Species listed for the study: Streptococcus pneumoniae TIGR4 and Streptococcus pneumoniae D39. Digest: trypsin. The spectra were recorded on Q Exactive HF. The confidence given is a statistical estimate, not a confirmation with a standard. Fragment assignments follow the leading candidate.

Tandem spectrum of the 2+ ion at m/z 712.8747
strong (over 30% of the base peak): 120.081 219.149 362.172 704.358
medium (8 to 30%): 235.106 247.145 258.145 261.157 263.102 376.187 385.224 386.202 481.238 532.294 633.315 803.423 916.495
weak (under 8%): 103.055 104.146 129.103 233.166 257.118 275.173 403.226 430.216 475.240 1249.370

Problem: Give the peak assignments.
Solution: immonium F at 120.081 | y1-18 at 129.103 | a2 at 219.149 | internal DF-28 at 235.106 | b2 at 247.145 | y2-17 at 258.145 | internal DF at 263.102 | y2 at 275.173 | b3 at 362.172 | internal DFL at 376.187 | y3-17 at 386.202 | y3 at 403.226 | y9(2+) at 532.294 | y5 at 633.315 | y6 at 704.358 | y7 at 803.423 | y8 at 916.495

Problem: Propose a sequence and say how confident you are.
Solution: {"FVDFLVATEQQK": "secure, 99%"}

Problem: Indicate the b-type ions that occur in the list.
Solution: b2 and b3.

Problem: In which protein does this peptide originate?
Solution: Maltooligosaccharide ABC transporter solute-binding lipoprotein (malX, P59213, Streptococcus pneumoniae), residues 324 to 335.